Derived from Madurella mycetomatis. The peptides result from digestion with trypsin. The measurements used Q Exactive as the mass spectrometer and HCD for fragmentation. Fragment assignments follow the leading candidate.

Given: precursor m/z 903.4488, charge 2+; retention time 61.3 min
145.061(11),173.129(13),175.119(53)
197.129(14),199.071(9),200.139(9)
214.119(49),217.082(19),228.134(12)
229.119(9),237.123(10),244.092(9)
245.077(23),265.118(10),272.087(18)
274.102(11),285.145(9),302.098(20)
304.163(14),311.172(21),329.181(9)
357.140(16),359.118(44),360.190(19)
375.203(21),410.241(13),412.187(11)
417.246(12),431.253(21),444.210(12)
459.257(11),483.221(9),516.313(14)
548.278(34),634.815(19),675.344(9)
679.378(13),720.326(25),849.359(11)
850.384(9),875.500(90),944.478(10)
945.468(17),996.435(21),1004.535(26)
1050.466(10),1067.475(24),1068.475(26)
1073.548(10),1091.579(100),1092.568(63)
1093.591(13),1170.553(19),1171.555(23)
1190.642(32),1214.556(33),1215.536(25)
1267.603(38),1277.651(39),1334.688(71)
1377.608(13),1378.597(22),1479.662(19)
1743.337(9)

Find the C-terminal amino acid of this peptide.
Arginine (R).

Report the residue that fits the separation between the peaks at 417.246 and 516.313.
Gap 99.067: valine (V), residue mass 99.068.

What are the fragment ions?
y1 +R 175.119
y2 +E 304.163
y3 +I 417.246
y4 +V 516.313
y5 +Y 679.378
y7 +PV 875.500
y8 +E 1004.535
y9 +S 1091.579
y10 +V 1190.642
y12 +GS 1334.688
b2 +DE 245.077
b3 +G 302.098
b4 +G 359.118
y9-18 1073.548
a2 217.082
a3 274.102
int. GS 145.061
int. PV 197.129
int. GGL 228.134
int. EGG 244.092
int. PVY 360.190
int. PVYV 459.257

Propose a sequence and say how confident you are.
DEGGLGSVSEPVYVIER
P(correct): 0.99
Other possibilities: nothing close

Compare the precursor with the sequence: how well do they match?
The error is -0.7 ppm, given a calculated m/z of 903.4494.

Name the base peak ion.
Identity of m/z 1091.579: y9 - the last 9 residues (SEPVYVIER), charge 1+.

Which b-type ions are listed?
b2, b3 and b4.